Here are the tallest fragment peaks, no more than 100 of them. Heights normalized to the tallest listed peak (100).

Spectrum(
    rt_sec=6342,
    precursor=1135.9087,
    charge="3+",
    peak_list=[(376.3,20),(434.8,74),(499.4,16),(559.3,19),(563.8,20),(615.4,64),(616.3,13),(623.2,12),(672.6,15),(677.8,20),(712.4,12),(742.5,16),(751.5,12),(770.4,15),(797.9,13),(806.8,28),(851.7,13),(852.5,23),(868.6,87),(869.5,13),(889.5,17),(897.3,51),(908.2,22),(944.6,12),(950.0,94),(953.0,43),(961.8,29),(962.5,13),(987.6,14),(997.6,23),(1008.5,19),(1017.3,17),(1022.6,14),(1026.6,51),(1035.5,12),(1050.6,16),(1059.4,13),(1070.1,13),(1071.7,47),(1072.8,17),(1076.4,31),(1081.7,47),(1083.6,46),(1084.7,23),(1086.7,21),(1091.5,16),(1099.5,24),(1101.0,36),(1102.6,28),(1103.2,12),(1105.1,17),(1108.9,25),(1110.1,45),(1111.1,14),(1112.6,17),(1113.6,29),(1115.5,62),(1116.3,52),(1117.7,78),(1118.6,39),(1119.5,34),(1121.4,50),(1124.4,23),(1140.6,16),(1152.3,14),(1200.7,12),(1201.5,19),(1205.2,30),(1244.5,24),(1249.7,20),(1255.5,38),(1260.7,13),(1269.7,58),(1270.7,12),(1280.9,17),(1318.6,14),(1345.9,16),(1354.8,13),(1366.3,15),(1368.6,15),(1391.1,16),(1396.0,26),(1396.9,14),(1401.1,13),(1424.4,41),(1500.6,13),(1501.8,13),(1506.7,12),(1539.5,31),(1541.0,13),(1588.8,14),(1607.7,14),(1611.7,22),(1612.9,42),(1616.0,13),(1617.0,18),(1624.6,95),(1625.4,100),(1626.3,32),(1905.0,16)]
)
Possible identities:
1) (+229.16)-VTEGTIREEQEYEEEVEEEPRPAAK(+229.16), 99%
Mods: a TMT 6/10/11-plex tag on the N-terminus and a TMT 6/10/11-plex tag on K25
Calculated mass: 3404.6989 Da
Precursor mass error: +1.6 ppm
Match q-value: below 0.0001
Species: Homo sapiens
Observed mass: 3404.704 Da
Order not shown by the fragments: T2-E3, G4-E8, Q10-E11, Y12-E13, P22-A24
Ions assigned: 376.3 = y_1, 434.8 = y_6++, 499.4 = y_7++, 559.3 = b_3, 615.4 = y_4, 623.2 = b_9++, 742.5 = y_11++ or b_11-H2O++, 751.5 = b_11++, 868.6 = y_6, 869.5 = y_6 iso1, 897.3 = y_20+++ or b_13++, 950.0 = y_22+++, 953.0 = y_14++, 997.6 = y_7, 1026.6 = b_15++, 1076.4 = b_16++, 1081.7 = y_16++, 1115.5 = b_8, 1116.3 = b_8 iso1, 1140.6 = b_17++, 1205.2 = b_18++, 1244.5 = b_9, 1255.5 = y_9, 1260.7 = b_19-H2O++, 1269.7 = b_19++, 1318.6 = b_20++, 1354.8 = y_10, 1396.0 = y_21++ or b_21++, 1424.4 = y_22++, 1501.8 = b_11, 1539.5 = y_24++, 1612.9 = y_12, 1905.0 = y_14

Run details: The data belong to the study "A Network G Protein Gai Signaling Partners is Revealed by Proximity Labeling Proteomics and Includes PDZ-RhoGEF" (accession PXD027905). Organism(s): Homo sapiens. The proteins had been digested by trypsin. Instrument and fragmentation method: Orbitrap Fusion, CID. Fragment m/z values are accurate only to about 0.5.